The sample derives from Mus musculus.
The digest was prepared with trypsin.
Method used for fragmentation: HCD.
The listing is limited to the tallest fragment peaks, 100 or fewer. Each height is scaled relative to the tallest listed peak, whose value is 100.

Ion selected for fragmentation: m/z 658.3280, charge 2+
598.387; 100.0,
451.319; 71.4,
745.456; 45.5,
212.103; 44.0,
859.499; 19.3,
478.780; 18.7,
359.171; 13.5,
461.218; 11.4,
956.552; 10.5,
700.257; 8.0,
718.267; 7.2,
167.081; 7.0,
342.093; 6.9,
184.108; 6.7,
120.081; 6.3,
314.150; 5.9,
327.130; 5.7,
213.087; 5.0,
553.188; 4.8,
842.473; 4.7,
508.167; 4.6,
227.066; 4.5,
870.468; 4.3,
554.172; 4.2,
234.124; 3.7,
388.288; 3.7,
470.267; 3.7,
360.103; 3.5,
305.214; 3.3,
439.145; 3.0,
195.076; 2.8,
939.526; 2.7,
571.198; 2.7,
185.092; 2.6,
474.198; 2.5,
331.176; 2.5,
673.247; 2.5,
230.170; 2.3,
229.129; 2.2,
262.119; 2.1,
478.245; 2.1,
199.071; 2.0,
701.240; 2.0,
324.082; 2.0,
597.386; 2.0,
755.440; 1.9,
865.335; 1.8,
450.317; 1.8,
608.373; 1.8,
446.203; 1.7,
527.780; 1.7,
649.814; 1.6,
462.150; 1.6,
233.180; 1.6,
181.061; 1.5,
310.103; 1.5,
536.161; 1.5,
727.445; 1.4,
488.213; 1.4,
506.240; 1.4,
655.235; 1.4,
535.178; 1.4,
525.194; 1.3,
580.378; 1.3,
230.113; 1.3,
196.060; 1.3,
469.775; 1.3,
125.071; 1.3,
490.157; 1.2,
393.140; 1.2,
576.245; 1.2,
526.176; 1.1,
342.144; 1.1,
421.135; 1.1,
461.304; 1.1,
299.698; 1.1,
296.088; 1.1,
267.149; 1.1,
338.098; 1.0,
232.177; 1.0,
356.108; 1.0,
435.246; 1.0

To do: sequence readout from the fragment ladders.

The precursor, m/z 658.3280 with charge state 2+, has neutral mass 1314.641 Da.

The y series is read from the C-terminus and starts from water plus a proton (19.018):
y1 451.319: +432.301 = K(+304.21)
y2 598.387: +147.068 = F
y3 745.456: +147.069 = F
y4 859.499: +114.043 = N
y5 956.552: +97.053 = P
MH+ exceeds the last y ion by 359.10, corresponding to an unread stretch

b-ion ladder, read starting at the N-terminus, from a single proton (1.007):
b? 360.103: +359.096 = an unread stretch
b? 571.198: +211.095 = a gap that could be N + P
b? 718.267: +147.069 = F
b? 865.335: +147.068 = F
Final b -> MH+ less water: 432.30 = K(+304.21)

Combined: <gap 359.096>PNFFK(tmtpro). These steps give only the mass of each gap.

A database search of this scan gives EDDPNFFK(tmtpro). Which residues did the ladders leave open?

359.096 Da is EDD, whose residues add up to 359.096.
Total: 1314.642 Da calculated, 1314.641 Da from the precursor.

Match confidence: firm, 99%
Assigned peaks: immonium F 120.081, internal-PN-CO 184.108, internal-DP-CO 185.092, internal-PN 212.103, internal-DP 213.087, b2-H2O 227.066, internal-NF-CO 234.124, internal-NF 262.119, whole tag 305.214, internal-DPN 327.130, b3-H2O 342.093, internal-PNF 359.171, b3 360.103, b4-H2O 439.145, y1 451.319, y5-NH3++ 470.267, internal-DPNF 474.198, y5++ 478.780, internal-PNFF 506.240, y6-NH3++ 527.780, b5-H2O 553.188, b5-NH3 554.172, b5 571.198, y2-H2O 580.378, y2 598.387, precursor-NH3++ 649.814, b6-H2O 700.257, b6-NH3 701.240, b6 718.267, y3-H2O 727.445, y3 745.456, y4-NH3 842.473, y4 859.499, b7 865.335, y5-NH3 939.526, y5 956.552